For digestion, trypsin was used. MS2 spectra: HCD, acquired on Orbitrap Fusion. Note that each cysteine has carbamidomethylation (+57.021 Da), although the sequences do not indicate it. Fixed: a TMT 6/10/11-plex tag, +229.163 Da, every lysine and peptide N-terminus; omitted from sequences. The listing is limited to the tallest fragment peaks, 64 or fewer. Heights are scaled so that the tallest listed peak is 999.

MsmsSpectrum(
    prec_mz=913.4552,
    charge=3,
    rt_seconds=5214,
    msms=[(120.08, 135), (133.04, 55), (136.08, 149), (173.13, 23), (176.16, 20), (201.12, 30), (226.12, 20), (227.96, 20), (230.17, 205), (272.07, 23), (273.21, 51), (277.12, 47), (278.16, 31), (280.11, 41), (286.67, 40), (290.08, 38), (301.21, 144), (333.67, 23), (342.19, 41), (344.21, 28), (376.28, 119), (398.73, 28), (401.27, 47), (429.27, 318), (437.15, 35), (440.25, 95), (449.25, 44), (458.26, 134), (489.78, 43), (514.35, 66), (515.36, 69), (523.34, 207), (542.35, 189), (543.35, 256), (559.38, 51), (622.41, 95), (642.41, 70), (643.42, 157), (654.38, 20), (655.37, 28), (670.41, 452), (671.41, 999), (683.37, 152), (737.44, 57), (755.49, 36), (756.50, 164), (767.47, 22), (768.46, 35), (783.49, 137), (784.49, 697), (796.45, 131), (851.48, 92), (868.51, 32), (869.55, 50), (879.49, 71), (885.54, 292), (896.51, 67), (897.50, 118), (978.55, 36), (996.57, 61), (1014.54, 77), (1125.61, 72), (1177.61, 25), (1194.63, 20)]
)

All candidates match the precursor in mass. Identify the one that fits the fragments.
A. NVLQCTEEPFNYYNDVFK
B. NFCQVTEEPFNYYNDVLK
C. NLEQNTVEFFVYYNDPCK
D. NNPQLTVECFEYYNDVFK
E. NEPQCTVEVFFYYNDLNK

D. Matched b and y fragment ions: 8 for A, 2 for B, 2 for C, 14 for D and 2 for E.

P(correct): 99%
Assignments: y1 376.28, y2 523.34, y3 622.41, y4 737.44, y5 851.48, y6 1014.54, y7 1177.61, b1 344.21, b2 458.26, b4 683.37, b5 796.45, b6 897.50, b7 996.57, b8 1125.61, b2-H2O 440.25, b6-H2O 879.49, b7-H2O 978.55, a4 655.37, a5 768.46, internal ECF 437.15, immonium F 120.08, immonium C(cam) 133.04, immonium Y 136.08, cleaved tag 230.17